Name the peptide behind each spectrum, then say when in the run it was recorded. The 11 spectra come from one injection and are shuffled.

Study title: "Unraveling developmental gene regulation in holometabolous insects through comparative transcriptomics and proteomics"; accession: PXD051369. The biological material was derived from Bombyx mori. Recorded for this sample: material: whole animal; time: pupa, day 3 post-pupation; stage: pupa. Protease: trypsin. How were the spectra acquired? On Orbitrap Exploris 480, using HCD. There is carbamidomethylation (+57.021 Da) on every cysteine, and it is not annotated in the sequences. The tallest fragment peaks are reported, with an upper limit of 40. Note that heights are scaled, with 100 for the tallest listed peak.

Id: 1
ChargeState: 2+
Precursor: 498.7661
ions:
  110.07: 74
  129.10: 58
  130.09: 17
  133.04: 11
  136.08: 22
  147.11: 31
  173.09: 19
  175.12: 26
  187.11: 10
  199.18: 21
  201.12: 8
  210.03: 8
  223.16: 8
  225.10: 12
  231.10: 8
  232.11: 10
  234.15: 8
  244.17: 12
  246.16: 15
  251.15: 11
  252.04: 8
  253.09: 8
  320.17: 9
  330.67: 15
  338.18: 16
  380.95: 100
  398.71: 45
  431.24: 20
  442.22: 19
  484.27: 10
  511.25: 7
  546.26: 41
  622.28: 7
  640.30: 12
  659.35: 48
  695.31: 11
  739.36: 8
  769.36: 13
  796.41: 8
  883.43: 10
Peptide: LSHLDAQGR - 99%
Fragment ions: 110.07 immonium H; 175.12 y1; 201.12 b2; 223.16 internal HL-CO; 225.10 internal SH; 251.15 internal HL; 320.17 b3-H2O; 338.18 b3; 398.71 y7++; 431.24 y4; 442.22 y8++; 546.26 y5; 659.35 y6; 796.41 y7
Retention time: 25.6 min

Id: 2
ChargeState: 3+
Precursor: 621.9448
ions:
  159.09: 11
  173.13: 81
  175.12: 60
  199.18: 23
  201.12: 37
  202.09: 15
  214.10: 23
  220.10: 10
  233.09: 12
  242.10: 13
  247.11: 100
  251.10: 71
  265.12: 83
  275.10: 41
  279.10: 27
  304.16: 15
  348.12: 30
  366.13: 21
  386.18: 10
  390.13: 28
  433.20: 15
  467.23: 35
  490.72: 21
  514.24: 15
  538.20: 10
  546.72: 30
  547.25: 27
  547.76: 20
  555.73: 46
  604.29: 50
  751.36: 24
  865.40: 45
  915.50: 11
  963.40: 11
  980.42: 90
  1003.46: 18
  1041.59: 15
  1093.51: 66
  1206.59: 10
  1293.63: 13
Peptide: EYDYSIIDNFHYER - 99%
Fragment ions: 173.13 internal SI-CO; 175.12 y1; 201.12 internal SI; 233.09 internal YS-H2O; 251.10 internal YS; 265.12 a2; 275.10 b2-H2O; 279.10 internal YD; 304.16 y2; 348.12 internal DYS-H2O; 366.13 internal DYS; 390.13 b3-H2O; 433.20 y6++; 467.23 y3; 490.72 y7++; 547.25 y8++; 604.29 y4; 751.36 y5; 865.40 y6; 963.40 y7-NH3; 980.42 y7; 1093.51 y8; 1206.59 y9; 1293.63 y10
Retention time: 88.0 min

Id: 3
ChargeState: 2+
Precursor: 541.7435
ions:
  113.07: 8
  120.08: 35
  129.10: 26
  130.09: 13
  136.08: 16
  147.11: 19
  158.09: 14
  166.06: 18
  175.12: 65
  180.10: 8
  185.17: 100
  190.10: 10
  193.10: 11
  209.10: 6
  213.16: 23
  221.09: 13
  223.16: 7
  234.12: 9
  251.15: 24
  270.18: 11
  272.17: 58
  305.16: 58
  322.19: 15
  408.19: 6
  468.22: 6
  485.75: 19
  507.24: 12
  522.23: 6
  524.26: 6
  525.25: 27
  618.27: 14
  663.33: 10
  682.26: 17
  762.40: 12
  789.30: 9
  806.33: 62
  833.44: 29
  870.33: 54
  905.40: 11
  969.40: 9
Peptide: IVGMCNNM[Oxidation]K - 99%
Fragment ions: 129.10 y1-H2O; 130.09 y1-NH3; 147.11 y1; 185.17 a2; 213.16 b2; 270.18 b3; 408.19 y3; 522.23 y4; 618.27 y5-CH4SO; 682.26 y5; 806.33 y7-CH4SO; 870.33 y7; 905.40 y8-CH4SO; 969.40 y8
Retention time: 34.0 min

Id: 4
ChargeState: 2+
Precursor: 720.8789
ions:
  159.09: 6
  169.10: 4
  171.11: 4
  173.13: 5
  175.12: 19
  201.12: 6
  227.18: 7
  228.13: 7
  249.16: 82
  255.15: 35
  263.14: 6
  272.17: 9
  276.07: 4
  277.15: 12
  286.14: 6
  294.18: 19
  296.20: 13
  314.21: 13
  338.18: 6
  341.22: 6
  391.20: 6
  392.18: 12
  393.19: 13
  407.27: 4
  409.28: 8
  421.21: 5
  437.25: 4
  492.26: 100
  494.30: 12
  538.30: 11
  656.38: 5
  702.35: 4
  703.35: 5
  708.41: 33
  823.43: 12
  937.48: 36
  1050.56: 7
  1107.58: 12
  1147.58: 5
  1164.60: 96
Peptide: YIGGINDGLTVYR - 99%
Fragment ions: 171.11 internal IG; 173.13 internal TV-CO; 175.12 y1; 201.12 internal TV; 228.13 internal IN; 249.16 a2; 263.14 internal VY; 277.15 b2; 286.14 internal DGL; 296.20 internal LTV-H2O; 314.21 internal LTV; 338.18 y2; 341.22 internal IGGI; 391.20 b4; 437.25 y3; 538.30 y4; 708.41 y6; 823.43 y7; 937.48 y8; 1050.56 y9; 1107.58 y10; 1147.58 y11-NH3; 1164.60 y11
Retention time: 81.7 min

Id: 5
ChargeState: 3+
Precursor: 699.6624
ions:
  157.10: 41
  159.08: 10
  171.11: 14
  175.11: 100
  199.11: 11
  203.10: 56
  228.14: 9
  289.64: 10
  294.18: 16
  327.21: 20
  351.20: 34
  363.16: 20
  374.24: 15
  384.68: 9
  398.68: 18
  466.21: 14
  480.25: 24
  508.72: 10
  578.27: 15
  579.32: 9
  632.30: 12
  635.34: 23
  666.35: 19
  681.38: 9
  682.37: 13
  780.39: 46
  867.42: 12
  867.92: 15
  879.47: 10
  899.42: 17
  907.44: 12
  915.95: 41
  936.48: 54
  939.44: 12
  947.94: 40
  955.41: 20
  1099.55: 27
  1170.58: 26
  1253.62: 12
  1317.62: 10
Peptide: TTPTQNHM[Oxidation]AYGVNSVEGFK - 99%
Fragment ions: 157.10 internal GV; 171.11 internal TP-CO; 175.11 a2; 199.11 internal TP; 203.10 b2; 294.18 y2; 351.20 y3; 480.25 y4; 578.27 internal PTQNH; 632.30 y17+++; 666.35 y6; 780.39 y7; 867.42 y16-CH4SO++; 867.92 y16-CH4SO++ isotope; 899.42 y16++; 915.95 y17-CH4SO++; 936.48 y9; 947.94 y17++; 1099.55 y10; 1170.58 y11; 1253.62 y12-CH4SO; 1317.62 y12
Retention time: 55.3 min

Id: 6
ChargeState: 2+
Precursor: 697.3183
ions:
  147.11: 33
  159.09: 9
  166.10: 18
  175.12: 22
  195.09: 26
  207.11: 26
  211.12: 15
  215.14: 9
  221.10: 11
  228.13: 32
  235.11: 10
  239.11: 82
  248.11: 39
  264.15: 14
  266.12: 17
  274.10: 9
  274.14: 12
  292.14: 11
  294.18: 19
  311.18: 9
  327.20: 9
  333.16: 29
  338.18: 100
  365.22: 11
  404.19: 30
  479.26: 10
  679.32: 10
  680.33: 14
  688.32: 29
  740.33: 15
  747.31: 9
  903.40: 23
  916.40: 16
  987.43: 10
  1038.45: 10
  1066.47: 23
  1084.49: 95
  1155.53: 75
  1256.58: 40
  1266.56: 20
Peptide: HTAPAGYWGDYR - 99%
Fragment ions: 159.09 immonium W; 175.12 y1; 211.12 a2; 221.10 b2-H2O; 239.11 b2; 292.14 b3-H2O; 338.18 y2; 688.32 p-H2O++; 916.40 y7; 987.43 y8; 1038.45 b10-H2O; 1084.49 y9; 1155.53 y10; 1256.58 y11
Retention time: 51.4 min

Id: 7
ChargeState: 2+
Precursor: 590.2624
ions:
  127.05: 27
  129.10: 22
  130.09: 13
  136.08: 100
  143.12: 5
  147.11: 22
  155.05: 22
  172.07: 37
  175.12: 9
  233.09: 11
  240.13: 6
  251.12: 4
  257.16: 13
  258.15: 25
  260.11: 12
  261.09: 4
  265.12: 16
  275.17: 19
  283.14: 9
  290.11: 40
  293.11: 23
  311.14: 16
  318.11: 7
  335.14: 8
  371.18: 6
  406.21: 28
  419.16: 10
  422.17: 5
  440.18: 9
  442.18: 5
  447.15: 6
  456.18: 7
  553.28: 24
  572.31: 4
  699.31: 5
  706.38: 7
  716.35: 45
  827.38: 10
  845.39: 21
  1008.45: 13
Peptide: GNYEYFMQK - 99%
Fragment ions: 129.10 y1-H2O; 130.09 y1-NH3; 136.08 immonium Y; 147.11 y1; 155.05 b2-NH3; 172.07 b2; 257.16 y2-H2O; 258.15 y2-NH3; 260.11 internal MQ; 265.12 internal YE-CO; 275.17 y2; 283.14 internal YF-CO; 293.11 internal YE; 311.14 internal YF; 318.11 b3-NH3; 335.14 b3; 406.21 y3; 422.17 internal EYF-H2O; 440.18 internal EYF; 442.18 internal YFM; 447.15 b4-NH3; 456.18 internal YEY; 553.28 y4; 699.31 y5-NH3; 716.35 y5; 827.38 y6-H2O; 845.39 y6; 1008.45 y7
Retention time: 60.9 min

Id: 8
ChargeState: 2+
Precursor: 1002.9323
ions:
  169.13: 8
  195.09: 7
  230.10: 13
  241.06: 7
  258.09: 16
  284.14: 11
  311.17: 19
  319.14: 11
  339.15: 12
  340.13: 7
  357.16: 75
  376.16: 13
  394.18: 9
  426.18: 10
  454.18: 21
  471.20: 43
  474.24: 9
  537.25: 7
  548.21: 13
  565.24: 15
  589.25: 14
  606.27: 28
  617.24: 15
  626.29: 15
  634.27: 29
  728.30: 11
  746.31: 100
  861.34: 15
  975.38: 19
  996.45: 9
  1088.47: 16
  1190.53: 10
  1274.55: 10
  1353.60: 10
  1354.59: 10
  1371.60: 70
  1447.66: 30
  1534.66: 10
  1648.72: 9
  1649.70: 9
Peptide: CPVNYPWLNDPTGDGHY - 99%
Fragment ions: 195.09 internal GH; 230.10 a2; 258.09 b2; 284.14 internal PW; 311.17 internal PVN; 319.14 y2; 339.15 b3-H2O; 357.16 b3; 376.16 y3; 454.18 b4-NH3; 471.20 b4; 474.24 internal PVNY; 548.21 y5; 565.24 internal PTGDGH; 606.27 a5; 617.24 b5-NH3; 626.29 internal PWLND; 634.27 b5; 728.30 y7-H2O; 746.31 y7; 861.34 y8; 975.38 y9; 1088.47 y10; 1274.55 y11; 1353.60 y12-H2O; 1354.59 y12-NH3; 1371.60 y12; 1534.66 y13; 1648.72 y14
Retention time: 93.3 min

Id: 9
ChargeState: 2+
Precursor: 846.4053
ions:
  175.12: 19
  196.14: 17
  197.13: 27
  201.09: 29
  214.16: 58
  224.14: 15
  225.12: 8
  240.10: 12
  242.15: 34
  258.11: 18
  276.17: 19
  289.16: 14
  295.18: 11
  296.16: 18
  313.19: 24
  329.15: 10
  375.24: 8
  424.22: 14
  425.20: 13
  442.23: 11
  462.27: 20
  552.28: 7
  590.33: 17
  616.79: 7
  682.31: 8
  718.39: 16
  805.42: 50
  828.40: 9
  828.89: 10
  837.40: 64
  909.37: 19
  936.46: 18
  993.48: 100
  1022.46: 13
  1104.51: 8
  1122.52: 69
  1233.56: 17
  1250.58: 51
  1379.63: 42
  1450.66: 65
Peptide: QLAEQEGMSQQSVTR - 99%
Fragment ions: 175.12 y1; 201.09 internal AE; 214.16 a2; 224.14 b2-H2O; 225.12 b2-NH3; 240.10 internal EQ-H2O; 242.15 b2; 258.11 internal EQ; 276.17 y2; 295.18 b3-H2O; 296.16 b3-NH3; 313.19 b3; 329.15 internal AEQ; 375.24 y3; 424.22 b4-H2O; 425.20 b4-NH3; 442.23 b4; 462.27 y4; 552.28 b5-H2O; 590.33 y5; 616.79 y11-H2O++; 682.31 b6-NH3; 718.39 y6; 805.42 y7; 837.40 p-H2O++; 936.46 y8; 993.48 y9; 1104.51 y10-H2O; 1122.52 y10; 1233.56 y11-NH3; 1250.58 y11; 1379.63 y12; 1450.66 y13
Retention time: 42.9 min

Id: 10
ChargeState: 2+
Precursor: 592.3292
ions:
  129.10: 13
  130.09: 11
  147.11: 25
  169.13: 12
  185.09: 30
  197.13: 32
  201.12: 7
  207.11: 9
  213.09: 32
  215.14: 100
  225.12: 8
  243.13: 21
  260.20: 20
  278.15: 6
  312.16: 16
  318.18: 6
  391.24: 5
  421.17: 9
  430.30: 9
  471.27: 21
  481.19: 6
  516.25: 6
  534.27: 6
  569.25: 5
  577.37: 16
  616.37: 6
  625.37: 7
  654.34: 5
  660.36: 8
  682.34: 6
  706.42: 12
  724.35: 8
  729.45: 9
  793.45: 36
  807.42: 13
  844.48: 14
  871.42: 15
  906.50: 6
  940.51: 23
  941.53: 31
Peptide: ELPDIENLLK - 90%; ELFSEFGILK as its M+1 isotope - 5%
More than one sequence is compatible with the scan.
Fragment ions (best match): 129.10 y1-H2O; 130.09 y1-NH3; 147.11 y1; 215.14 a2; 225.12 b2-H2O; 243.13 b2; 260.20 y2; 471.27 y8++; 569.25 internal PDIEN; 616.37 y5; 682.34 internal PDIENL; 729.45 y6; 844.48 y7; 941.53 y8
Probably co-isolated: DPVFWM[Oxidation]IMK/2 at m/z 591.79, with 213.09 b2; 278.15 y2; 312.16 b3; 391.24 y3; 724.35 y5; 871.42 y6
Retention time: 106.8 min

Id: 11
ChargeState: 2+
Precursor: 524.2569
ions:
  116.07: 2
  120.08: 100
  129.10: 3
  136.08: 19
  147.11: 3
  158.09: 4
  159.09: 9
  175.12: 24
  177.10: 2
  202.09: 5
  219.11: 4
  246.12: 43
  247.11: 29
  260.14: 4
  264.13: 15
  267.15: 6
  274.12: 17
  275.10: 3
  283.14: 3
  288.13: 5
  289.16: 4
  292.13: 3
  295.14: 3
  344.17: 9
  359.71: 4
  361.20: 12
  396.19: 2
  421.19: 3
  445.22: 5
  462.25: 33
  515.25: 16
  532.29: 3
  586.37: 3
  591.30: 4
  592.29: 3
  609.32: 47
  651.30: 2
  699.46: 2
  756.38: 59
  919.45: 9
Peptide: QYFFTWR - 99%
Fragment ions: 120.08 immonium F; 136.08 immonium Y; 158.09 y1-NH3; 159.09 immonium W; 175.12 y1; 260.14 internal TW-CO; 264.13 a2; 267.15 internal FF-CO; 274.12 b2-H2O; 275.10 b2-NH3; 288.13 internal TW; 292.13 b2; 295.14 internal FF; 344.17 y2-NH3; 361.20 y2; 396.19 internal FFT; 421.19 b3-H2O; 445.22 y3-NH3; 462.25 y3; 515.25 p-H2O++; 591.30 y4-H2O; 592.29 y4-NH3; 609.32 y4; 756.38 y5; 919.45 y6
Retention time: 91.6 min